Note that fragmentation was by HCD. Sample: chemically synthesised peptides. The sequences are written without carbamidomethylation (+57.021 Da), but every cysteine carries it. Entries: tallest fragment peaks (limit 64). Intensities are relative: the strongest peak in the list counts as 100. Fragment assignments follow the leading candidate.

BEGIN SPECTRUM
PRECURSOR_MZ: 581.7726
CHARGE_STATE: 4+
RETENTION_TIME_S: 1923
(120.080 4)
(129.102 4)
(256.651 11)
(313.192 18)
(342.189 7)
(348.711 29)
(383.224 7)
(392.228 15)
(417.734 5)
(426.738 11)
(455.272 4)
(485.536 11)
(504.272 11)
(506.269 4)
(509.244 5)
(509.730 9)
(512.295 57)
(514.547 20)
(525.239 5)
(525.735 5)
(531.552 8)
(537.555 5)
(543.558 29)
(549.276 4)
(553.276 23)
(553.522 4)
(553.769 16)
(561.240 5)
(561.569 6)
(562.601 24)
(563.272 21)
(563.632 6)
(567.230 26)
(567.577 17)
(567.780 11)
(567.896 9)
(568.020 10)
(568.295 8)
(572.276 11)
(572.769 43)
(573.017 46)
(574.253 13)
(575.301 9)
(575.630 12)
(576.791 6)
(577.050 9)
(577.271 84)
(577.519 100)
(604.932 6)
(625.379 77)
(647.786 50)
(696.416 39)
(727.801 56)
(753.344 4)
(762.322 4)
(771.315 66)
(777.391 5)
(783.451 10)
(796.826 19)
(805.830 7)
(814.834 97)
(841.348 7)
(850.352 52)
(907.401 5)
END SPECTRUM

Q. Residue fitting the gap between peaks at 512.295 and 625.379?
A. The difference is 113.084, which corresponds to leucine or isoleucine (L/I), residue mass 113.084.

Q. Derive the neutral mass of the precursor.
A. 2323.061 Da, i.e. (m/z − 1.00728) × 4.

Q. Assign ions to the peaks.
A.
120.080  immonium F
256.651  b5++
313.192  b6++
342.189  b3
348.711  b7++
383.224  b8-H2O++
392.228  b8++
426.738  b9-H2O++
455.272  b4
485.536  y11+++
506.269  y4
509.730  y8++
512.295  b5
514.547  y12+++
543.558  y13+++
574.253  y9++
577.271  parent-H2O++++
577.519  parent-NH3++++
604.932  y15+++
625.379  b6
647.786  y10++
696.416  b7
727.801  y11++
771.315  y12++
783.451  b8
805.830  y13-H2O++
814.834  y13++
841.348  y14-H2O++
850.352  y14++

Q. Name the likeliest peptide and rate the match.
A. RGQLGLASSCFEQHSCFSPR
Est. probability: 0.99

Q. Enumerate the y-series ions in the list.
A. y4, y8, y9, y10, y11, y12, y13, y14 and y15.